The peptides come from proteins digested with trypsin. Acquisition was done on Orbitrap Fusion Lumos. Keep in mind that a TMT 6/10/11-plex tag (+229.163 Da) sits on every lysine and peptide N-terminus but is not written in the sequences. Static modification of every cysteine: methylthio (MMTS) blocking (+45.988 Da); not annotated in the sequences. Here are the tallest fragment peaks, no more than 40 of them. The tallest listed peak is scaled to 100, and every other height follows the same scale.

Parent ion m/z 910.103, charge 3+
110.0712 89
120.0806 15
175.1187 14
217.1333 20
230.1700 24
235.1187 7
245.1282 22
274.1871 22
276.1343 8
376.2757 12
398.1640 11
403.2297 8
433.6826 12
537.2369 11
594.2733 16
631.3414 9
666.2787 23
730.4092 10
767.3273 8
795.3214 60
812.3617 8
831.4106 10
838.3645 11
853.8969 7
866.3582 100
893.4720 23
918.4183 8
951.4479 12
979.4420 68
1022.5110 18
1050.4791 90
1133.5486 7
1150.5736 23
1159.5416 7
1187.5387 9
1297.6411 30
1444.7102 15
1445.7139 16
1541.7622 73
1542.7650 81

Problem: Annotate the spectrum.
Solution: 175.12 y1, 274.19 y2, 403.23 y3, 631.34 y5, 730.41 y6, 893.47 y7, 1022.51 y8, 1150.57 y9, 1297.64 y10, 1444.71 y11, 1541.76 y12, 537.24 b3, 666.28 b4, 795.32 b5, 866.36 b6, 979.44 b7, 1050.48 b8, 1187.54 b9, 594.27 b9^2, 853.90 b13^2, 918.42 b14^2, 1133.55 y9-NH3, 767.33 a5, 838.36 a6, 951.45 a7, 1159.54 a9, 217.13 int. PF-CO, 235.12 int. HP, 245.13 int. PF, 276.13 int. FQ, 812.36 int. PFFQEY, 110.07 imm. H, 120.08 imm. F, 230.17 tag ion, 1445.71 y11 13C, 1542.77 y12 13C

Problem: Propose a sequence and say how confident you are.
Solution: CSAEEALAHPFFQEYVVEEVR 99%

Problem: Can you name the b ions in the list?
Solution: b3, b4, b5, b6, b7, b8, b9, b13 and b14.

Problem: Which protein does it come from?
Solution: Phosphorylase b kinase gamma catalytic chain, skeletal muscle/heart isoform (Phkg1, P07934), residues 277 to 297.